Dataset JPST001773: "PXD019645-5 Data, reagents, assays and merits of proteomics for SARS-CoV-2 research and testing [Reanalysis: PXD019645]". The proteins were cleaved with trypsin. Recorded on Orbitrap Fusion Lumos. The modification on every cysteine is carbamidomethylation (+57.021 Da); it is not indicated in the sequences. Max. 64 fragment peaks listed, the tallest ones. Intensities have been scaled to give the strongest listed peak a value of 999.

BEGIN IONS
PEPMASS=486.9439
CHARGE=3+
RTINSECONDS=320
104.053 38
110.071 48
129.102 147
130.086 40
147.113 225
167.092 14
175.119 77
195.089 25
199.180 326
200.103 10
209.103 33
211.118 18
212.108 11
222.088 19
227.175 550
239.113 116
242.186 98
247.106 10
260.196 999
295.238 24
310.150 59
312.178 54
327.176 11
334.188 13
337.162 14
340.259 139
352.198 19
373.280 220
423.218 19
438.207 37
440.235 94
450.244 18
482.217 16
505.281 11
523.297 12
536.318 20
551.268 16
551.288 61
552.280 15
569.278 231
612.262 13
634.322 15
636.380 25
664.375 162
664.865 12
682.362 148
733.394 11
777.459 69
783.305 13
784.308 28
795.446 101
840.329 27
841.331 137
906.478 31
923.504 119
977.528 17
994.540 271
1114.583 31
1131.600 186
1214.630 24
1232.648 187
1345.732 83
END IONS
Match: IIAHTQLLEQHR
Chance of being right: 0.99
PTMs: none
Formula: C64H107N21O18
Mass error: -0.3 ppm
Matched intensity: 47%
Precursor neutral mass: 1457.810 Da
Order not shown by the fragments: A3-T5
Explained peaks:
imm. H: 110.07
y1: 175.12
a2: 199.18
int. AH: 209.10
int. HT-CO: 211.12
y3-NH3^2: 212.11
b2: 227.18
int. HT: 239.11
int. AHT: 310.15
y2: 312.18
int. AHTQ: 438.21
y3: 440.24
b5: 536.32
y4-H2O: 551.27
y4: 569.28
a6: 636.38
b6: 664.38
y5: 682.36
b7: 777.46
y6: 795.45
y7-NH3: 906.48
y7: 923.50
y10-H2O: 1214.63
y10: 1232.65
y11: 1345.73